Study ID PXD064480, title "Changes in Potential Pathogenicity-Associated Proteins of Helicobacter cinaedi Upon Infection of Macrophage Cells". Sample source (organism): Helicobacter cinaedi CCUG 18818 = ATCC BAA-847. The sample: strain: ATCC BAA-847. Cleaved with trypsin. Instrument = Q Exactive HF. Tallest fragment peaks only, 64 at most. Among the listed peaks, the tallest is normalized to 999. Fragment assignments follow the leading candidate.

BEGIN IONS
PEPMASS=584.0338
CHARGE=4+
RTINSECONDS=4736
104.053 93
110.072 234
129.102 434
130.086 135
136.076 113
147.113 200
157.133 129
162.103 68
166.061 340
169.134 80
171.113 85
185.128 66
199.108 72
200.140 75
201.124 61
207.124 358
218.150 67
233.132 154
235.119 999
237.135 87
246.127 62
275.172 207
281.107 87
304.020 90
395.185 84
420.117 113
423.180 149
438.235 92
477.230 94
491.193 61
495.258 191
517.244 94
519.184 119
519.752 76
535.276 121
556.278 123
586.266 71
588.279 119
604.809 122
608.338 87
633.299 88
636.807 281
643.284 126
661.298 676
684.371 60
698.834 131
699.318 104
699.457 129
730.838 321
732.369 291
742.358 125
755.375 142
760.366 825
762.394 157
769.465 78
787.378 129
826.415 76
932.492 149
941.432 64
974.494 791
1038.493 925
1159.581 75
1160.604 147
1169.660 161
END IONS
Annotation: y(1) +K at 147.113, y(2) +A at 218.150, y(3) +G at 275.172, y(4) +Y at 438.235, y(5) +G at 495.258, y(6) +I at 608.338, y(7) +M(ox) at 755.375, y(8) +A at 826.415, y(9) +D at 941.432, y(10) +P at 1038.493, y(10)(2+) at 519.752, y(11)(2+) +H at 588.279, y(12)(2+) +P at 636.807, y(14)(2+) +GM at 730.838, y(15)(2+) +I at 787.378, b(4) at 517.244, b(6) +SG at 661.298, b(7) +V at 760.366, y(1)-18 at 129.102, y(1)-17 at 130.086, y(2)-18 at 200.140, y(2)-17 at 201.124, y(10)-64 at 974.494, y(11)-64(2+) at 556.278, y(12)-64(2+) at 604.809, y(14)-64(2+) at 698.834, b(5)-18 at 586.266, b(6)-18 at 643.284, b(7)-18 at 742.358, a(6) at 633.299, a(7) at 732.369, int IG at 171.113, int PH-28 at 207.124, int PH at 235.119, int C(cam)DSG at 420.117, int GMPH at 423.180, immonium M at 104.053, immonium H at 110.072, immonium Y at 136.076
Peptide: KLC(cam)DSGVIGMPHPDAM(ox)IGYGAK
Posterior probability: 99%
Mods: carbamidomethylation on C3 and oxidation on M16
Formula: C100H161N27O31S3
Monoisotopic mass: 2332.1014 Da
Matched intensity: 77%